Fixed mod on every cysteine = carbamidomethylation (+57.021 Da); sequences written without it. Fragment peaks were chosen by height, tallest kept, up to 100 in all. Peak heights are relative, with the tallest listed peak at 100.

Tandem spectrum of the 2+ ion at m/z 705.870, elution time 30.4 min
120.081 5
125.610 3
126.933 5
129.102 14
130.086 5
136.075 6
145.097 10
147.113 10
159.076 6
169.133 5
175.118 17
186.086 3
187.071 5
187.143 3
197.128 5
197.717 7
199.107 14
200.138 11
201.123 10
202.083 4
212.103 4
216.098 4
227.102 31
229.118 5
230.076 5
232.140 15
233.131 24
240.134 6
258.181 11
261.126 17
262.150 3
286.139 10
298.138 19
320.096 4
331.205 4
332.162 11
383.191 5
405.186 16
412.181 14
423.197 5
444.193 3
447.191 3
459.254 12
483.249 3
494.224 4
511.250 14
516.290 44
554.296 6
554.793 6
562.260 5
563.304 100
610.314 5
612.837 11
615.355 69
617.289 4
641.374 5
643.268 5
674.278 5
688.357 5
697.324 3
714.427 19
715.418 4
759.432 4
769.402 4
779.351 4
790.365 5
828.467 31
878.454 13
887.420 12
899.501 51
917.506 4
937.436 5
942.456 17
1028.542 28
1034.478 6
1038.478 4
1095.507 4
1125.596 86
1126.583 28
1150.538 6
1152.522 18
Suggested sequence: ADVPEANVVGQVGR
Estimated probability: 0.99
Modifications: none; Formula: C59H99N19O21; Calculated monoisotopic mass: 1409.7263 Da; Bonds covered: 11 of 13; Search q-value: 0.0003; Protein: Migration and invasion enhancer 1 (MIEN1, A0A2B4RWW0); Position in protein: 4-17; Residues whose order the peaks leave open: A1-D2, G10-Q11
Fragment ions: 159.076 a2; 169.133 VP-CO internal; 175.118 y1; 186.086 AN internal; 187.071 b2; 197.128 VP internal; 199.107 PE-CO internal; 227.102 PE internal; 232.140 y2; 286.139 b3; 298.138 PEA internal; 331.205 y3; 383.191 b4; 412.181 PEAN internal; 494.224 b5-H2O; 511.250 PEANV internal; 516.290 y5; 554.296 y11-H2O^2; 554.793 y11-NH3^2; 563.304 y11^2; 610.314 PEANVV internal; 612.837 y12^2; 615.355 y6; 714.427 y7; 779.351 b8-NH3; 828.467 y8; 899.501 y9; 1028.542 y10; 1125.596 y11

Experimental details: Biological source: Stylophora pistillata. Sample details: material: whole body tissue; treatment: seawater pCO2 ~940 ppm; time: 62 days; medium: seawater at 28 C; method: Q Exactive HF, label-free. Peptides were generated by digestion with trypsin. Acquired with HCD fragmentation.